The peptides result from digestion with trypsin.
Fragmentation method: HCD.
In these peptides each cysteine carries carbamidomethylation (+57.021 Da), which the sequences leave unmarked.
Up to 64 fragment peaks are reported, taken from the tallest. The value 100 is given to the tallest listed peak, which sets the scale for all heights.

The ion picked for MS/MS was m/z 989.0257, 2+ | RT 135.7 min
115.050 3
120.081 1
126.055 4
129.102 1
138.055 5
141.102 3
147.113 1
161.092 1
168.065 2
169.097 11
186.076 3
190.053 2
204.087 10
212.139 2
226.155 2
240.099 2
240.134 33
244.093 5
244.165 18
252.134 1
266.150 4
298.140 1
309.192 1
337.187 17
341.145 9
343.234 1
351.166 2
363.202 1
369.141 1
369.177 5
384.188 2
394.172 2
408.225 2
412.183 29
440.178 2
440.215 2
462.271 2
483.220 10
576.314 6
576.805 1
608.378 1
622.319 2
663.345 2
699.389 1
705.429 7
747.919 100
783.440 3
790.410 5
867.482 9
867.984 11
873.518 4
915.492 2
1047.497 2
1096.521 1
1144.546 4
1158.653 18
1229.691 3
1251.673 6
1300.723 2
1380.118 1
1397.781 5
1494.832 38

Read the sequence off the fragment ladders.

The 2+ precursor at m/z 989.0257 corresponds to a neutral mass of 1976.037 Da.

y fragments, read from the C-terminus, starting with one water and one proton (19.018):
y1 147.113: +128.095 = K
y2 244.165: +97.052 = P
y3 343.234: +99.069 = V
y? 608.378: +265.144 = possibly H + K (order not shown)
y? 705.429: +97.051 = P
y? 873.518: +168.089 = possibly A + P (order not shown)
y? 1158.653: +285.135 = possibly E + R, or V + W (order not shown)
y? 1229.691: +71.038 = A
y? 1300.723: +71.032 = A
y? 1397.781: +97.058 = P
y? 1494.832: +97.051 = P
What is left from the last y ion to MH+: 482.21 = a gap, left open

From the N-terminus, the b series, with one proton (1.007) as its origin:
b? 115.050: +114.043 = a mass that would fit N, or G + G
b? 244.093: +129.043 = E
b? 341.145: +97.052 = P
b? 412.183: +71.038 = A
b? 483.220: +71.037 = A

Sequence with mass gaps: [114.043]EPAAPPAA[285.135][168.089]P[265.144]VPK.

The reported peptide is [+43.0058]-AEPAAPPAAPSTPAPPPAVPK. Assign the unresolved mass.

114.043 = [+43.0058]-A (calculated 114.043)
285.135 = PST (calculated 285.132)
168.089 = PA (calculated 168.090)
265.144 = PPA (calculated 265.143)
Whole peptide: calculated 1976.037 Da, measured 1976.037.

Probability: 99%
Peak labels:
| m/z | ion |
|---|---|
| 115.050 | b1+ |
| 129.102 | y1-H2O+ |
| 141.102 | int. PA-CO |
| 147.113 | y1+ |
| 169.097 | int. PA |
| 226.155 | y2-H2O+ |
| 240.134 | int. PAA |
| 244.093 | b2+ |
| 244.165 | y2+ |
| 266.150 | int. APP |
| 298.140 | int. EPA |
| 337.187 | int. PAAP |
| 341.145 | b3+ |
| 343.234 | y3+ |
| 363.202 | int. PAPP |
| 369.177 | int. EPAA |
| 384.188 | a4+ |
| 394.172 | b4-H2O+ |
| 412.183 | b4+ |
| 462.271 | int. PPPAV |
| 483.220 | b5+ |
| 608.378 | y6+ |
| 699.389 | y15++ |
| 705.429 | y7+ |
| 747.919 | y16++ |
| 783.440 | y17++ |
| 867.482 | y19++ |
| 867.984 | y19++ M+1 |
| 873.518 | y9+ |
| 1158.653 | y12+ |
| 1229.691 | y13+ |
| 1300.723 | y14+ |
| 1397.781 | y15+ |
| 1494.832 | y16+ |